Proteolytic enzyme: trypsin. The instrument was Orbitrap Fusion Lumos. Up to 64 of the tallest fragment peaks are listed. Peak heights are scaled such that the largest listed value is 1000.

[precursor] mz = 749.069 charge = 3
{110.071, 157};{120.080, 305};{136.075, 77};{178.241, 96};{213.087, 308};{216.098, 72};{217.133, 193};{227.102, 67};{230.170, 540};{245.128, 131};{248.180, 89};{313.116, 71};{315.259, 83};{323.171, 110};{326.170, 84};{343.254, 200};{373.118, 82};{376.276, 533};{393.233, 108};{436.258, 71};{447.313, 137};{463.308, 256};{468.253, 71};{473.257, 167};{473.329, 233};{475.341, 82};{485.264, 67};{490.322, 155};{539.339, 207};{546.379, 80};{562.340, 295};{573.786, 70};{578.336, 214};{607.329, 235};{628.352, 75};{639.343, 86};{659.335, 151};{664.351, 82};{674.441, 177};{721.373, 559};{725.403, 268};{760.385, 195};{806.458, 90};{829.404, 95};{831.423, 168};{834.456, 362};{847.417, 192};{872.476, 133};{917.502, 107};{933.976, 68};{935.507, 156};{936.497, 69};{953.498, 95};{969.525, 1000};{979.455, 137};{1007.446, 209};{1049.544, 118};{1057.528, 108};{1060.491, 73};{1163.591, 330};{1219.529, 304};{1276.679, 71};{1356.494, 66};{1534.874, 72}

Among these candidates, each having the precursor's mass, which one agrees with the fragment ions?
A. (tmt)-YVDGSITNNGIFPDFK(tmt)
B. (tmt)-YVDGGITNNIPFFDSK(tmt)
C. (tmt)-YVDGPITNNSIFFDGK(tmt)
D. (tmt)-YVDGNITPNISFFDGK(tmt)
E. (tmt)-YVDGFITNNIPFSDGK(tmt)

Best fit: B
Counting the matched b and y ions gives 4 for A, 16 for B, 4 for C, 4 for D and 4 for E.

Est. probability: 99%
Marked peaks:
* 376.276 = y1
* 463.308 = y2
* 578.336 = y3
* 725.403 = y4
* 872.476 = y5
* 969.525 = y6
* 485.264 = y6^2
* 393.233 = b1
* 607.329 = b3
* 664.351 = b4
* 721.373 = b5
* 834.456 = b6
* 935.507 = b7
* 1049.544 = b8
* 1163.591 = b9
* 1276.679 = b10
* 917.502 = b7-H2O
* 806.458 = a6
* 216.098 = int(TN)
* 217.133 = int(PF-CO)
* 245.128 = int(PF)
* 120.080 = imm F
* 136.075 = imm Y
* 230.170 = cleaved tag